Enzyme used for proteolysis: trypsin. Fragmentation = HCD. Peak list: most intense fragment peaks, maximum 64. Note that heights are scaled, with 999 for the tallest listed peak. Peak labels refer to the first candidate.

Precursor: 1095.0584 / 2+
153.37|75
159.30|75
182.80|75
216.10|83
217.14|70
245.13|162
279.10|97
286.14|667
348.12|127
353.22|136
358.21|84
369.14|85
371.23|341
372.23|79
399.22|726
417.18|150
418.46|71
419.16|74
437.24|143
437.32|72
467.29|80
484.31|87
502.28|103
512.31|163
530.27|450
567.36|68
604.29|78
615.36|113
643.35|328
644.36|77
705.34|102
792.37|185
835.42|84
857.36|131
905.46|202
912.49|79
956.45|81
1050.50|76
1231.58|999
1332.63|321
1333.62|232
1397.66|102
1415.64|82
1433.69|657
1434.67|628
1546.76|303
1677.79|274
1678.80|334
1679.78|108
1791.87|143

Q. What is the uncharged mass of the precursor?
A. 2188.102 Da, where the mass equals 2 times (m/z − 1.00728).

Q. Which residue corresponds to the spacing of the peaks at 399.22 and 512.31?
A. Difference 113.09, in line with leucine or isoleucine (L/I) (residue mass 113.08).

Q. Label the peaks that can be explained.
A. int(TN) (216.10), int(IM-CO) (217.14), int(IM) (245.13), b3+ (286.14), int(IIM) (358.21), a4+ (371.23), b4+ (399.22), a5+ (484.31), b5+ (512.31), y5+ (604.29), a6+ (615.36), b6+ (643.35), y6+ (705.34), y7+ (792.37), y8+ (905.46), y11+ (1231.58), y12+ (1332.63), y13-H2O+ (1415.64), y13+ (1433.69), y14+ (1546.76), y15+ (1677.79), y15+ M+1 (1678.80)

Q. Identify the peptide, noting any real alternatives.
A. IDGIIMITTPNDLSTNDVEK
Posterior probability: 0.99

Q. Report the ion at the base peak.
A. The ion observed at m/z 1231.58 is y11+. It represents the last 11 residues (PNDLSTNDVEK), charge 1+.